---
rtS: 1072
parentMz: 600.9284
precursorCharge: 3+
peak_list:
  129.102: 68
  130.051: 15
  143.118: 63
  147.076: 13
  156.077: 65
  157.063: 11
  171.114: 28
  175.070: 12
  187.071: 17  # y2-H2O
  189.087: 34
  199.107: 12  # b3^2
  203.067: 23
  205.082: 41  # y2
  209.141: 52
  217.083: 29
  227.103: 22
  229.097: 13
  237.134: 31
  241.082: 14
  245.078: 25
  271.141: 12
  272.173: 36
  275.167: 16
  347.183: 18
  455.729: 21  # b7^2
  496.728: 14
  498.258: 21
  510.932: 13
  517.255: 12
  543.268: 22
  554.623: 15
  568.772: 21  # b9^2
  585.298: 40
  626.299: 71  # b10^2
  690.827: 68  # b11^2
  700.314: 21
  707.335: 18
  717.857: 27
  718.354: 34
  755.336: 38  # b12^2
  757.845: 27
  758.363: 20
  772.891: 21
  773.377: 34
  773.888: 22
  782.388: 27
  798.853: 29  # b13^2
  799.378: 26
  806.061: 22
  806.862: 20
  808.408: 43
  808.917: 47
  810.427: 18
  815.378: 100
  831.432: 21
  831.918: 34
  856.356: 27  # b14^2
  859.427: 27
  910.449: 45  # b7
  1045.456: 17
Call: KMHDRLEPEDEESDA (prob. 99%)
PTMs: none
Bonds covered: 8 of 14
Protein match: Coagulation factor V (F5, P12259)
Location: 708-722
Taxon: Homo sapiens
Precursor neutral mass: 1799.763 Da
Order not fixed by the main ion series: K1-H3, D4-E7, P8-E9

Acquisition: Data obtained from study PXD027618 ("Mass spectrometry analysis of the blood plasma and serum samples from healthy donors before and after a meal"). Derived from Homo sapiens. Healthy donors gave serum before a meal and 3, 5, 7 and 9 h after a meal to follow how microbiota-derived (non-human) peptides in the bloodstream change over time after food intake. Serum peptidomes were searched against a combined human and human-microbiota protein database. Experimental condition: material: blood serum; clinical group: healthy; extract: endogenous peptides (below 10 kDa ultrafiltrate, C18 desalted). A protease was not used on the sample before the peptides were measured. What were the spectra measured on? Q Exactive HF.